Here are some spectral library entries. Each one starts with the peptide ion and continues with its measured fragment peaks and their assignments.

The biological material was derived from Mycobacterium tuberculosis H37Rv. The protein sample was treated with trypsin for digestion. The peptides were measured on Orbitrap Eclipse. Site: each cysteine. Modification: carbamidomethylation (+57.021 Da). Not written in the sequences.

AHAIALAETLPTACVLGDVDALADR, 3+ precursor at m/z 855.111
120.081 9
163.112 7
175.119 16 y1
181.098 6 y3^2
181.660 17
244.167 7
252.136 9
265.117 6
339.168 13
361.184 10 y3
430.181 7 PTAC internal
430.741 8 b9-H2O^2
464.268 12 b5
498.267 7
545.309 22 y5
577.352 18 b6
642.333 7 y6-H2O
648.393 14 b7
649.388 9
660.341 21 y6
665.367 7
759.405 21 y7
761.401 7
777.435 14 b8
778.428 7
786.899 16 y15^2
860.472 26 b9-H2O
874.439 27 y8
878.483 27 b9
923.468 7
931.460 100 y9
931.645 6
973.559 37 b10-H2O
991.570 29 b10
1036.566 9
1044.547 69 y10
1137.615 10 b23^2
1143.612 12 y11
1208.644 7
1303.648 17 y12
Match confidence: very strong

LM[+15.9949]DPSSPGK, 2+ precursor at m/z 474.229
120.081 19
129.102 19 y1-H2O
145.097 13
147.113 12 y1
169.134 14
173.092 26
173.129 9
175.119 9
178.052 8
180.102 95
181.665 16
189.125 8
197.129 29 b2-CH4SO
199.072 8
200.385 8
204.135 16 y2
232.141 15
261.128 11 b2
263.070 18 M[+15.9949]D internal
264.045 21
282.056 8
283.177 8 y3-H2O
300.068 10
301.187 72 y3
302.206 14
312.157 15 b3-CH4SO
376.155 20 b3
385.690 11
388.219 16 y4
442.230 11 prec-CH4SO^2
456.244 10
537.007 8
572.306 100 y6
687.333 60 y7
714.275 9
770.366 15 y8-CH4SO
774.317 9
834.359 22
835.374 9
842.210 9
Match confidence: very strong

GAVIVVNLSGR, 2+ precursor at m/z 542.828
120.080 9
175.118 14 y1
185.164 13
187.108 6
199.071 7
213.159 7
219.149 9
227.066 14
228.134 27 b3
244.165 20
245.077 30
246.156 9
258.108 7
298.140 12
317.193 26
326.135 12
341.219 9 b4
343.161 6
362.727 14
427.249 7
430.278 44
454.194 14
498.330 8
525.231 15
546.301 12 y5
559.321 11
614.399 100
616.366 7
645.369 28 y6
672.406 6
725.432 21
729.445 10
742.458 75
743.434 15
744.438 44 y7
807.438 9
837.419 8
841.526 16
857.521 17 y8
871.501 11
Match confidence: very strong